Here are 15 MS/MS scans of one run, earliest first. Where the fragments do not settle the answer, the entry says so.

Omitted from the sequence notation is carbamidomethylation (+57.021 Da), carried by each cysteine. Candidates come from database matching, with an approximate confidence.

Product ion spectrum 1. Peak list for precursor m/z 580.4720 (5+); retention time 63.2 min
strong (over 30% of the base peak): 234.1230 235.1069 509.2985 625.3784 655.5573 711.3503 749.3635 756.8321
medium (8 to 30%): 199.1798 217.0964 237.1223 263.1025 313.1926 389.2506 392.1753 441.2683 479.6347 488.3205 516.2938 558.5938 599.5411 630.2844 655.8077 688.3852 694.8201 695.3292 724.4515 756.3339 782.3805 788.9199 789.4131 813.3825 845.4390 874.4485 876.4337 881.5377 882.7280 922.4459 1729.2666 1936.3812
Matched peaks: {"234.1230": "a2", "313.1926": "y5²⁺", "389.2506": "y3", "488.3205": "y4", "509.2985": "y9²⁺", "625.3784": "y5", "724.4515": "y6", "749.3635": "y19³⁺", "788.9199": "y14²⁺"}
Assignment: NFQDFDCQEHDIETTHGVVHVTIR isolated at M+1
Probability: 80%
Next best: N(+0.98)FQDFDCQEHDIETTHGVVHVTIR 5%

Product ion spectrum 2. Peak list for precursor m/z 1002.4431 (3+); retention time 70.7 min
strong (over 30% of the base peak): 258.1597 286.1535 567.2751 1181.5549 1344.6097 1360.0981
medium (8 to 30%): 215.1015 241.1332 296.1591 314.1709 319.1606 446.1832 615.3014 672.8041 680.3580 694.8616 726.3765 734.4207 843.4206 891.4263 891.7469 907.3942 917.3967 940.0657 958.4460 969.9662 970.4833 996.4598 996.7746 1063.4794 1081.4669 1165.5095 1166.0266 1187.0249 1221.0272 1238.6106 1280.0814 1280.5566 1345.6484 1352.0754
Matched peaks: {"258.1597": "a2", "286.1535": "b2", "319.1606": "y3", "446.1832": "b3", "567.2751": "y5", "672.8041": "y12²⁺", "680.3580": "y6", "843.4206": "y7", "1081.4669": "b19²⁺", "1165.5095": "y21²⁺", "1181.5549": "y11", "1221.0272": "y22-NH3²⁺", "1280.0814": "y23²⁺", "1344.6097": "y12", "1360.0981": "y24²⁺"}
Assignment: WVCTQAVCHGTCSIYGSGHYITFDGK isolated at M+1
Probability: 90%

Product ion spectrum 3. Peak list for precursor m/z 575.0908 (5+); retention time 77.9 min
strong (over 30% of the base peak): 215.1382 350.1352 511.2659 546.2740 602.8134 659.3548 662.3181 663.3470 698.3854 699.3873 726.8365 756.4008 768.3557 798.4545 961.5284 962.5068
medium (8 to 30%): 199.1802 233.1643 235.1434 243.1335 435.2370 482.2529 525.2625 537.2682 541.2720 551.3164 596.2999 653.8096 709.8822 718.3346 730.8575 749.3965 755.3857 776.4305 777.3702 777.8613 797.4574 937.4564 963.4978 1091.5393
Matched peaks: {"215.1382": "TL internal", "243.1335": "LE internal", "435.2370": "y3", "537.2682": "y9-H2O²⁺", "546.2740": "y9²⁺", "602.8134": "y10²⁺", "653.8096": "b12-NH3²⁺", "659.3548": "y11²⁺", "662.3181": "b12²⁺", "663.3470": "y5", "709.8822": "y12²⁺", "718.3346": "b13-NH3²⁺", "726.8365": "b13²⁺", "768.3557": "b14-H2O²⁺", "776.4305": "y6", "777.3702": "b14²⁺", "962.5068": "y8", "1091.5393": "y9"}
Assignment: KPFPINHGETSDETLLEDAIEVCKK isolated at M+1
Probability: 90%

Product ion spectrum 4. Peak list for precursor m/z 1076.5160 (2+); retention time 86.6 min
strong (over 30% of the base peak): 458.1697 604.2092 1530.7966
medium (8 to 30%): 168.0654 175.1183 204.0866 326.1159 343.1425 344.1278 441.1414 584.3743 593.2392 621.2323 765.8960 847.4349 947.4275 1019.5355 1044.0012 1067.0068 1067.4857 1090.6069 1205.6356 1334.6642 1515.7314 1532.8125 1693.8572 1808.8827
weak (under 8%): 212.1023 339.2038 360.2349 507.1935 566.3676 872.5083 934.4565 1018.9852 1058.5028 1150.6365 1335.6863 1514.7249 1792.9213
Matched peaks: {"212.1023": "b2", "326.1159": "b3-NH3", "339.2038": "PQL internal", "343.1425": "b3", "344.1278": "PMD internal", "441.1414": "b4-NH3", "458.1697": "b4", "507.1935": "PMDY internal", "584.3743": "y5", "593.2392": "a5", "604.2092": "b5-NH3", "621.2323": "b5", "765.8960": "y13²⁺", "847.4349": "y14²⁺", "872.5083": "y7", "1018.9852": "y17²⁺", "1067.0068": "precursor-H2O²⁺", "1090.6069": "y9", "1205.6356": "y10", "1334.6642": "y11", "1530.7966": "y13", "1693.8572": "y14", "1808.8827": "y15"}
Assignment: NPMDYPVEDAFCKPQLVK isolated at M+1
Probability: 90%

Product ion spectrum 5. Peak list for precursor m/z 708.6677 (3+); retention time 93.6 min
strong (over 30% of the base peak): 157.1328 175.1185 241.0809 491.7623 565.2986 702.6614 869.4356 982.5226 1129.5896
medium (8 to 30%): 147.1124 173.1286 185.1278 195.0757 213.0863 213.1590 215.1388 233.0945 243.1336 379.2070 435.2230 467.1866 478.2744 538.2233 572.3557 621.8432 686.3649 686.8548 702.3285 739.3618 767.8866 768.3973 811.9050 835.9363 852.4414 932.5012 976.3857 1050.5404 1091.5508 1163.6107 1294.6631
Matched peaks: {"175.1185": "y1", "213.1590": "VI internal", "215.1388": "EI-CO internal", "241.0809": "b2-NH3", "243.1336": "EI internal", "435.2230": "y7²⁺", "491.7623": "y8²⁺", "565.2986": "y9²⁺", "572.3557": "y5", "621.8432": "y10²⁺", "686.3649": "y11²⁺", "702.3285": "precursor-H2O³⁺", "702.6614": "precursor-NH3³⁺", "767.8866": "y12²⁺", "869.4356": "y7", "976.3857": "b8-H2O", "982.5226": "y8", "1129.5896": "y9"}
Assignment: QEEDSYEIFICHANVIR isolated at M+1
Probability: 90%

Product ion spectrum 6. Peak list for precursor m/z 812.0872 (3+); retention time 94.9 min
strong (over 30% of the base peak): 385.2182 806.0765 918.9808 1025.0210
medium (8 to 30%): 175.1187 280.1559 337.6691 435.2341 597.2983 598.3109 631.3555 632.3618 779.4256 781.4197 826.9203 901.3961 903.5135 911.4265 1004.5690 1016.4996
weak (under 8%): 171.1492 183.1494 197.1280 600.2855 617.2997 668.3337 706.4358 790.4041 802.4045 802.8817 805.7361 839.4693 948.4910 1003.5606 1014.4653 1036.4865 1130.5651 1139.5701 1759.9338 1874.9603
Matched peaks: {"175.1187": "y1", "280.1559": "y4²⁺", "337.6691": "y5²⁺", "385.2182": "b3", "597.2983": "b5", "668.3337": "b6", "781.4197": "b7", "806.0765": "precursor-NH3³⁺", "826.9203": "y14²⁺", "918.9808": "y16²⁺", "1014.4653": "y8-NH3", "1016.4996": "y18-NH3²⁺", "1025.0210": "y18²⁺", "1130.5651": "y9", "1759.9338": "b16", "1874.9603": "b17"}
Assignment: RLDPDAIPSPIQVIEDDRNNR isolated at M+1
Probability: 90%

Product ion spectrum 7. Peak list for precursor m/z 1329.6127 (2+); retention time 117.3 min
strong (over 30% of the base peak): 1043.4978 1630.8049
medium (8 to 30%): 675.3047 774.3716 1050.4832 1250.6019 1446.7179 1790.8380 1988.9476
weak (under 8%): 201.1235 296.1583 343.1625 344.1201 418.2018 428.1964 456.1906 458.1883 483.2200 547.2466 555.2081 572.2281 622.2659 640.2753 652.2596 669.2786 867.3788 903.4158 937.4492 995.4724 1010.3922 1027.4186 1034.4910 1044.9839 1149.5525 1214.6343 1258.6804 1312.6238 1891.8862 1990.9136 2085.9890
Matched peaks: {"201.1235": "a2", "296.1583": "PPT internal", "343.1625": "b3", "344.1201": "NDN internal", "418.2018": "y3", "456.1906": "PPTC internal", "458.1883": "b4", "547.2466": "y4", "555.2081": "b5-NH3", "572.2281": "b5", "640.2753": "PPTCPS internal", "652.2596": "b6-NH3", "669.2786": "b6", "675.3047": "y5", "774.3716": "y6", "867.3788": "b8", "903.4158": "y7", "937.4492": "y16-H2O²⁺", "1010.3922": "b9-NH3", "1027.4186": "b9", "1034.4910": "y18-H2O²⁺", "1043.4978": "y18²⁺", "1050.4832": "y8", "1149.5525": "y9", "1250.6019": "y10", "1446.7179": "y12", "1630.8049": "y14", "1790.8380": "y15", "1891.8862": "y16", "1988.9476": "y17", "2085.9890": "y18"}
Assignment: DINDNPPTCPSPVTVFEVQENER isolated at M+1
Probability: 90%

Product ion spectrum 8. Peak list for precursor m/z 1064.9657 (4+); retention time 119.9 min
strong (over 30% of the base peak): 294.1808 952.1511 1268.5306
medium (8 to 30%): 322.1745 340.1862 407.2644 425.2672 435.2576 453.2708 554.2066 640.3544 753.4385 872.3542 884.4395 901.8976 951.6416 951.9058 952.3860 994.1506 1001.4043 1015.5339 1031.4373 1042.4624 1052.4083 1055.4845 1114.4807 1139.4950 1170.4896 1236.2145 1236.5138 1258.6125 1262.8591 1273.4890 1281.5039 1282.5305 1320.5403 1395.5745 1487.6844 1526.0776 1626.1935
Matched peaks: {"322.1745": "b3-H2O", "340.1862": "b3", "425.2672": "y3", "435.2576": "b4-H2O", "453.2708": "b4", "554.2066": "PPEDD internal", "640.3544": "y5", "753.4385": "y6", "901.8976": "y16²⁺", "1015.5339": "y8", "1236.5138": "y31³⁺", "1258.6125": "y10", "1626.1935": "y27²⁺"}
Assignment: EPLLPPEDDTRDN(+0.98)VYYYDEEGGGEEDQDFDLSQLHR
Probability: 55%
Next best: EPLLPPEDDTRDNVYYYDEEGGGEEDQ(+0.98)DFDLSQLHR 20%; EPLLPPEDDTRDNVYYYDEEGGGEEDQDFDLSQLHR isolated at M+1 15%

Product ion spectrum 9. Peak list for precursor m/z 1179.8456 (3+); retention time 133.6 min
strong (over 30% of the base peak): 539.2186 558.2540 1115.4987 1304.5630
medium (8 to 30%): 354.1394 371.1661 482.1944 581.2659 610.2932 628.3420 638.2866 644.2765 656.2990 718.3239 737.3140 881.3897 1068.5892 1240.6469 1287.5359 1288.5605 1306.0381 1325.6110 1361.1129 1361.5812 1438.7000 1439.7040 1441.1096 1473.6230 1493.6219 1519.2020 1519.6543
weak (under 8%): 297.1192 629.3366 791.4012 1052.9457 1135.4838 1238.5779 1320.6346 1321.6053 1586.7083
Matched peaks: {"297.1192": "b3-H2O", "354.1394": "b4-H2O", "371.1661": "QGGQ internal", "482.1944": "b5-H2O", "539.2186": "b6-H2O", "558.2540": "y9²⁺", "581.2659": "y5", "638.2866": "b7-H2O", "644.2765": "y11²⁺", "656.2990": "b7", "718.3239": "y6", "737.3140": "y12²⁺", "881.3897": "y7", "1052.9457": "y17²⁺", "1115.4987": "y9", "1287.5359": "y11", "1304.5630": "y21²⁺", "1361.1129": "y22²⁺", "1441.1096": "y23²⁺", "1473.6230": "y12", "1586.7083": "y13"}
Assignment: EQGGQGVCLPNYEATCWLWGDPHYHSFDGR isolated at M+1
Probability: 90%

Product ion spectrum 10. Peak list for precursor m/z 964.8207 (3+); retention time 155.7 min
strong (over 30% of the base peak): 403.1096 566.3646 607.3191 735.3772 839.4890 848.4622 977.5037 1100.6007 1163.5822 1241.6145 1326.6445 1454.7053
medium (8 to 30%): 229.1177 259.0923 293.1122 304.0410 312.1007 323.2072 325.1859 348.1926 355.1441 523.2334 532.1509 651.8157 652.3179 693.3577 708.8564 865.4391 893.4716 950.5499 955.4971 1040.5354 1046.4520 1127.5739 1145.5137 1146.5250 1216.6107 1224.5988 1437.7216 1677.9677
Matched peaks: {"325.1859": "PVQ internal", "348.1926": "SLF internal", "607.3191": "y5", "693.3577": "b7", "735.3772": "y6", "848.4622": "y7", "893.4716": "b9", "977.5037": "y8", "1040.5354": "b10", "1127.5739": "b11", "1163.5822": "y9", "1224.5988": "b12-NH3", "1241.6145": "b12", "1326.6445": "y10", "1454.7053": "y11"}
Assignment: KASYSGVSLFSNPVQYWEIQPSTFR isolated at M+1
Probability: 90%

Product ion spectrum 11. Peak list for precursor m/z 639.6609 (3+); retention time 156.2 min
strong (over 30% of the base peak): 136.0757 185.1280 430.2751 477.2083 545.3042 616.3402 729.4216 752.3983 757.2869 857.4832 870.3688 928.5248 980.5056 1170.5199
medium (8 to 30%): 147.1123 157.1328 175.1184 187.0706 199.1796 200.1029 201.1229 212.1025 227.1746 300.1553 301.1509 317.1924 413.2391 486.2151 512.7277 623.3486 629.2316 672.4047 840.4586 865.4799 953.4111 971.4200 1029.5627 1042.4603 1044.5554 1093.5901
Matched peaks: {"157.1328": "LA-CO internal", "175.1184": "y1", "185.1280": "LA internal", "187.0706": "AD internal", "200.1029": "AQ internal", "300.1553": "y6-NH3²⁺", "301.1509": "TAQ internal", "317.1924": "y3", "413.2391": "LADL internal", "430.2751": "y4", "486.2151": "b8-NH3²⁺", "545.3042": "y5", "616.3402": "y6", "629.2316": "b5-NH3", "729.4216": "y7", "757.2869": "b6-NH3", "840.4586": "y8-NH3", "857.4832": "y8", "870.3688": "b7-NH3", "928.5248": "y9", "971.4200": "b8-NH3", "1029.5627": "y10", "1042.4603": "b9-NH3", "1170.5199": "b10-NH3"}
Assignment: CDRVDQLTAQLADLAAR isolated at M+1
Probability: 90%

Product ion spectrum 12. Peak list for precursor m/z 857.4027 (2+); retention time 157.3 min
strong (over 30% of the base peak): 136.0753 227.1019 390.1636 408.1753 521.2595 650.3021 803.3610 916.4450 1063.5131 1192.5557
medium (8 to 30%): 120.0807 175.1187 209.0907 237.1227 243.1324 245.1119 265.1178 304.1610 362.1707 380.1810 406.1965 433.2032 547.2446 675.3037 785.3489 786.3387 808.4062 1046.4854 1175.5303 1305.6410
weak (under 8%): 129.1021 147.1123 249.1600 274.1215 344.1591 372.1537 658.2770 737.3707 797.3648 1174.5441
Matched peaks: {"120.0807": "imm(F)", "136.0753": "imm(Y)", "175.1187": "y1", "237.1227": "TY-CO internal", "243.1324": "LE internal", "265.1178": "TY internal", "304.1610": "y2", "406.1965": "YLE internal", "433.2032": "y3", "547.2446": "y4", "658.2770": "y5-NH3", "675.3037": "y5", "785.3489": "y6-H2O", "786.3387": "y6-NH3", "803.3610": "y6", "916.4450": "y7", "1046.4854": "y8-NH3", "1063.5131": "y8", "1174.5441": "y9-H2O", "1175.5303": "y9-NH3", "1192.5557": "y9", "1305.6410": "y10"}
Assignment: (+43.01)-TTYLEFIQQNEER
Probability: 90%

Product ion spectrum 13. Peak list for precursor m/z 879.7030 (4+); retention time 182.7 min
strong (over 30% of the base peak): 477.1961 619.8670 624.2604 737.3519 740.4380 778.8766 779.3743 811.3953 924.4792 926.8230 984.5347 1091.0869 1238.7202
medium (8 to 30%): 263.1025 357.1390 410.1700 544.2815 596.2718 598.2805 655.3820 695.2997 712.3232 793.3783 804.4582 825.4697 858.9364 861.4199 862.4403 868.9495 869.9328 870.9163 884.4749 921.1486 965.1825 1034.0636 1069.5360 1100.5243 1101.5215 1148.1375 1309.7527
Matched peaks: {"263.1025": "FD internal", "357.1390": "PGSD internal", "410.1700": "FDF internal", "477.1961": "b4", "596.2718": "a5", "598.2805": "PGSDQL internal", "619.8670": "y12²⁺", "624.2604": "b5", "655.3820": "y13²⁺", "737.3519": "b6", "740.4380": "y15²⁺", "804.4582": "y16²⁺", "884.4749": "y17²⁺", "926.8230": "y27³⁺", "984.5347": "y19²⁺", "1034.0636": "y20²⁺", "1091.0869": "y21²⁺", "1238.7202": "y12", "1309.7527": "y13"}
Assignment: DVFDFIPGSDQLNVISCQGLAPSQGRPGLSLVK isolated at M+1
Probability: 55%
Next best: DVFDFIPGSDQ(+0.98)LNVISCQGLAPSQGRPGLSLVK 25%; DVFDFIPGSDQLN(+0.98)VISCQGLAPSQGRPGLSLVK 10%

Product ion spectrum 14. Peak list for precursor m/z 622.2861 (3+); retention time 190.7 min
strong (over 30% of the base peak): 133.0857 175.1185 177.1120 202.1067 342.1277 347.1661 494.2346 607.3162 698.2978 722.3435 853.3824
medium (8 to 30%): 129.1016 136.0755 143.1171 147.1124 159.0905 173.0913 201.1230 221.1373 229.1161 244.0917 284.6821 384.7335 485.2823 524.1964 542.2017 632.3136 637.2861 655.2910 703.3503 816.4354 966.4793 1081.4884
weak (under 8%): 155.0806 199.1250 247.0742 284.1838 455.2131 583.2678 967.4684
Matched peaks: {"173.0913": "a2", "175.1185": "y1", "201.1230": "DI-CO internal", "229.1161": "DI internal", "244.0917": "QD internal", "247.0742": "MD internal", "342.1277": "PED internal", "347.1661": "y3", "455.2131": "PEDI internal", "494.2346": "y4", "524.1964": "b5-H2O", "542.2017": "b5", "583.2678": "PEDIQ internal", "607.3162": "y5", "637.2861": "b6-H2O", "655.2910": "b6", "698.2978": "PEDIQD internal", "722.3435": "y6", "853.3824": "y7", "1081.4884": "y9"}
Assignment: EAPEDIQDLMDIFGDR isolated at M+1
Probability: 90%

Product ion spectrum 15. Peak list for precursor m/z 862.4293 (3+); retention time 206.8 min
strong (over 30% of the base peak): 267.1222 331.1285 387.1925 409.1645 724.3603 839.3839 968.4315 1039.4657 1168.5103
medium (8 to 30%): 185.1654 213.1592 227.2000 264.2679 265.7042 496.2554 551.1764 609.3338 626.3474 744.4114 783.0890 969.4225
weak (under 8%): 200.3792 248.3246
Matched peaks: {"185.1654": "a2", "213.1592": "b2", "496.2554": "y4", "609.3338": "y5", "724.3603": "y6", "839.3839": "y7", "968.4315": "y8", "1039.4657": "y9", "1168.5103": "y10"}
Assignment: VLTQIGTSIQDFIEAEDDLSSFR isolated at M+1
Probability: 85%

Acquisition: The sample comes from Homo sapiens. Experimental condition: material: colon mucosal biopsy (sigmoid colon); clinical group: healthy; treatment: snap frozen; time: 0 min before stabilization; method: label-free nanoLC-MS/MS, Q Exactive Plus, positive HCD. The digest was prepared with trypsin. The fragmentation method was HCD.